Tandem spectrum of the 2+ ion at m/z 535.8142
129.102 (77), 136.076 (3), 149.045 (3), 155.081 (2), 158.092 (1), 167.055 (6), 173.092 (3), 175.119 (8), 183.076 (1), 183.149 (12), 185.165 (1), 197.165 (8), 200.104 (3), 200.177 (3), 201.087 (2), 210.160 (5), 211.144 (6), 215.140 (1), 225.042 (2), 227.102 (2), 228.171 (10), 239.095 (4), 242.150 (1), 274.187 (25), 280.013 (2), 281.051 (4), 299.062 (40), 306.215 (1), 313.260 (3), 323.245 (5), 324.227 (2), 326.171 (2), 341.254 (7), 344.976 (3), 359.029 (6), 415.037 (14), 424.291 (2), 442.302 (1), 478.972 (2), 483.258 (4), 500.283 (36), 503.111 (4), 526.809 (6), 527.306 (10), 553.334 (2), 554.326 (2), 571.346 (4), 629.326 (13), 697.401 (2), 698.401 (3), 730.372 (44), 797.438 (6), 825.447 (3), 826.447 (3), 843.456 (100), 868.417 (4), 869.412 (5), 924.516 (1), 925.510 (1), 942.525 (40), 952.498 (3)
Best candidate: KVLTEPEVR
Match confidence: 99%
PTMs: none | Chemical formula: C47H83N13O15 | Calculated mass: 1069.6132 Da | Mass error: +0.6 ppm | Backbone bonds with an ion: 7 of 8
Fragment assignments:
mz,ion
158.092,y1-17
175.119,y1
200.177,a2
210.160,b2-18
211.144,b2-17
215.140,int. LT
227.102,int. EP
228.171,b2
274.187,y2
313.260,a3
323.245,b3-18
324.227,b3-17
326.171,int. PEV
341.254,b3
424.291,b4-18
442.302,b4
483.258,y4-17
500.283,y4
526.809,parent-18(2+)
527.306,parent-17(2+)
553.334,b5-18
571.346,b5
629.326,y5
730.372,y6
797.438,b7
825.447,y7-18
826.447,y7-18 M+1
843.456,y7
924.516,y8-18
942.525,y8

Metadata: Species sampled: Homo sapiens. Proteolysis was carried out with trypsin. The fragments were produced by HCD.